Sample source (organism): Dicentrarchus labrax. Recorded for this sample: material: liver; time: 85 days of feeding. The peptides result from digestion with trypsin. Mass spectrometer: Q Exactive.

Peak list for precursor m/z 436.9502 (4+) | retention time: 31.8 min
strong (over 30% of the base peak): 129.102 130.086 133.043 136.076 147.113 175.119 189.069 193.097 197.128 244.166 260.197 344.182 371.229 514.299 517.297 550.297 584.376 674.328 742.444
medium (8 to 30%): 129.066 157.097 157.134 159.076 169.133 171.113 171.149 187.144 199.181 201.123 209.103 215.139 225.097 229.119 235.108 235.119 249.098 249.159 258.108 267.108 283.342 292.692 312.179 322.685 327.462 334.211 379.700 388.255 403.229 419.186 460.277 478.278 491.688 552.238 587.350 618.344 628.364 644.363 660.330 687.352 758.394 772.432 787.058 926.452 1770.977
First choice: VEHGEMHC[Carbamidomethyl]FTGAEIK
Probability correct: 0.99
Chemical formula: C74H113N21O24S2
Theoretical neutral mass: 1743.7709 Da
Intensity explained: 29%
Bonds covered: 8 of 14
Source protein: C2H2-type domain-containing protein (si:ch211-198a12.6, A0A8P4G6D4)
Neutral mass: 1743.772 Da
Peak annotations: 129.102 is y1-H2O; 130.086 is y1-NH3; 133.043 is immonium C(cam); 147.113 is y1; 201.123 is a2; 229.119 is b2; 258.108 is int(GAE); 260.197 is y2; 327.462 is b8+++; 371.229 is y3-H2O; 460.277 is y4; 517.297 is y5; 552.238 is b5; 618.344 is y6